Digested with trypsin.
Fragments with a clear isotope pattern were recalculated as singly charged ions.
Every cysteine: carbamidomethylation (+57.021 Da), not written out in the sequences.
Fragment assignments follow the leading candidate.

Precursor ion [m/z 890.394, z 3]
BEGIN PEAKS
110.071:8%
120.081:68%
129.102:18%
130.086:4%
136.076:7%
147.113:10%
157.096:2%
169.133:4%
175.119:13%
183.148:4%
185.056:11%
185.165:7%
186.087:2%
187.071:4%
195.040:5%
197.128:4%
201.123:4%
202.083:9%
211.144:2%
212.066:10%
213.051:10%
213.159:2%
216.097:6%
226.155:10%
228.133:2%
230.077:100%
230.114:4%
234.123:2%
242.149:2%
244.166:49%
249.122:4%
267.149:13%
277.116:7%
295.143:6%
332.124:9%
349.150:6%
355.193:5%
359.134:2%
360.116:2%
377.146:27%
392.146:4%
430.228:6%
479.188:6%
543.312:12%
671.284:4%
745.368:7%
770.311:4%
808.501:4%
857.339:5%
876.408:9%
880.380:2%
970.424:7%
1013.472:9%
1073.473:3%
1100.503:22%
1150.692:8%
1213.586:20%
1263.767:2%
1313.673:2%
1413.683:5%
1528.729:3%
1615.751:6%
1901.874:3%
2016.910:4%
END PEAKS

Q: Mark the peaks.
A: 110.071 immonium H; 120.081 immonium F; 129.102 y1-H2O; 130.086 y1-NH3; 147.113 y1; 185.165 int VI-CO; 186.087 int AN; 187.071 int DA; 201.123 int TV; 202.083 a2; 212.066 b2-H2O; 213.051 b2-NH3; 213.159 int VI; 216.097 int NT; 226.155 y2-H2O; 230.077 b2; 244.166 y2; 249.122 int FE-CO; 267.149 int FF-CO; 277.116 int FE; 295.143 int FF; 349.150 a3; 355.193 y3-H2O; 359.134 b3-H2O; 360.116 b3-NH3; 377.146 b3; 392.146 int FED; 430.228 y4; 543.312 y5; 745.368 y7; 876.408 y8; 1013.472 y9; 1073.473 y20^2; 1100.503 y10; 1213.586 y11; 1413.683 y13; 1528.729 y14; 1615.751 y15; 1901.874 y18; 2016.910 y19

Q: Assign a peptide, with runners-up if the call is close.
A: DNFFEDANTSDTVISHMSDLGEPK (confident, 99%)

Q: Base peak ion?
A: The peak at m/z 230.077 is b2: the first 2 residues (DN), charge 1+.